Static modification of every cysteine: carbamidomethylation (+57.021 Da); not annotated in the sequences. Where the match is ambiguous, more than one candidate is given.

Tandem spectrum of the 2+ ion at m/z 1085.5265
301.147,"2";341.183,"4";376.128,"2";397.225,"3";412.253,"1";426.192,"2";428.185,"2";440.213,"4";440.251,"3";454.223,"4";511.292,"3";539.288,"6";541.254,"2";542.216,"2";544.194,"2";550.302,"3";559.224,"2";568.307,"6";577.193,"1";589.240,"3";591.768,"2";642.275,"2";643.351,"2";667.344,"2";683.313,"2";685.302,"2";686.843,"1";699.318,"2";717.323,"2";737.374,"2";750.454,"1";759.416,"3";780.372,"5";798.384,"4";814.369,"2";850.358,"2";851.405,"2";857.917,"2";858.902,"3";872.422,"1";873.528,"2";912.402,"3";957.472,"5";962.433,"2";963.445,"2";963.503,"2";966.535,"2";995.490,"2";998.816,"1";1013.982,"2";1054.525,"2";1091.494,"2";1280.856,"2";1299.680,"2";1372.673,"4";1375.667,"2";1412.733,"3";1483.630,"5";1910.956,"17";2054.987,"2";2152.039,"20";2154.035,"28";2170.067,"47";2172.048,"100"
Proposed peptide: QMPIGGDVPALQLQYDHCK
How sure: fairly confident, 90%
Modified residues: only the fixed ones | Calculated monoisotopic mass: 2169.0347 Da | Mass error: +1.7 ppm | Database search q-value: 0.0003 | Protein's organism: Homo sapiens | Order not fixed by the main ion series: Q1-M2, P3-D7, P9-L11, Q14-Y15, D16-K19
Labelled peaks: y3-H2O (426.192) | y4-NH3 (542.216) | y4 (559.224) | y11++ (686.843) | b7 (699.318) | b8-H2O (780.372) | b8 (798.384) | y6 (850.358) | y7 (963.445) | y8 (1091.494) | y11 (1372.673) | y17 (1910.956) | precursor (2170.067)

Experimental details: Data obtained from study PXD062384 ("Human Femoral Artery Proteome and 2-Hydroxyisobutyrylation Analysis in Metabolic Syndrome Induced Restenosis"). Species of origin: Homo sapiens. The protease used was trypsin. The instrument used was timsTOF Pro. Processing: isotope clusters collapsed and converted to charge 1; other peaks left as measured.